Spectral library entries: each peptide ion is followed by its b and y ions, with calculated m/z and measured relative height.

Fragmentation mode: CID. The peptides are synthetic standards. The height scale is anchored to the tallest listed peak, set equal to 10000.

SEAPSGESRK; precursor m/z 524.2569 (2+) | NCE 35
```
  217.0819	3301 "b(2)"
  288.1190	1100 "b(3)"
  332.1747	300 "y(6)++"
  380.7010	7202 "y(7)++"
  390.2459	1000 "y(3)"
  416.2196	10000 "y(8)++"
  451.2041	1100 "b(9)++"
  472.2038	600 "b(5)"
  480.7409	600 "y(9)++"
  529.2253	200 "b(6)"
  576.3100	600 "y(5)"
  658.2679	400 "b(7)"
  663.3420	1400 "y(6)"
  745.2999	100 "b(8)"
  760.3948	5200 "y(7)"
  831.4319	1300 "y(8)"
  901.4010	200 "b(9)"
```

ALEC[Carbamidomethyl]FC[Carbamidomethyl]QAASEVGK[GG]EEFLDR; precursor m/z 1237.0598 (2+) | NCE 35
```
  403.2299	600 "y(3)"
  474.2017	200 "b(4)"
  550.2984	1100 "y(4)"
  621.2701	400 "b(5)"
  679.3409	1400 "y(5)"
  781.3008	500 "b(6)"
  808.3835	2900 "y(6)"
  909.3593	700 "b(7)"
  926.9283	300 "y(15)++"
  962.4142	200 "b(16)++"
  980.3964	1300 "b(8)"
  1000.4625	400 "y(16)++"
  1035.9484	300 "b(17)++"
  1050.5215	1300 "y(7)"
  1051.4336	2300 "b(9)"
  1080.4779	1801 "y(17)++"
  1092.4905	100 "b(18)++"
  1107.5430	10000 "y(8)"
  1138.4656	500 "b(10)"
  1144.9991	1000 "y(18)++"
  1201.5413	200 "y(19)++"
  1206.6113	4099 "y(9)"
  1267.5082	500 "b(11)"
  1335.6539	1700 "y(10)"
  1366.5767	1600 "b(12)"
  1422.6859	5200 "y(11)"
  1423.5980	3899 "b(13)"
  1493.7230	4099 "y(12)"
  1564.7601	2400 "y(13)"
  1665.7360	1000 "b(14)"
  1692.8187	1000 "y(14)"
  1794.7786	500 "b(15)"
  1852.8494	1000 "y(15)"
  1923.8212	800 "b(16)"
  1999.9178	300 "y(16)"
```

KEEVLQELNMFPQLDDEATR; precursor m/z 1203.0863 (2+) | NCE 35
```
  476.2463	700 "y(4)"
  486.2558	200 "b(4)"
  591.2733	1200 "y(5)"
  599.3399	600 "b(5)"
  681.3421	100 "b(11)++"
  706.3002	700 "y(6)"
  727.3985	300 "b(6)"
  729.8685	100 "b(12)++"
  793.8978	100 "b(13)++"
  819.3843	500 "y(7)"
  839.8907	300 "y(14)++"
  856.4411	500 "b(7)"
  947.4429	200 "y(8)"
  969.5251	1000 "b(8)"
  1009.9962	300 "y(17)++"
  1029.9880	400 "b(17)++"
  1044.4956	10000 "y(9)"
  1065.5066	200 "b(18)++"
  1074.5176	300 "y(18)++"
  1083.5681	900 "b(9)"
  1116.0305	300 "b(19)++"
  1139.0388	1100 "y(19)++"
  1191.5641	2700 "y(10)"
```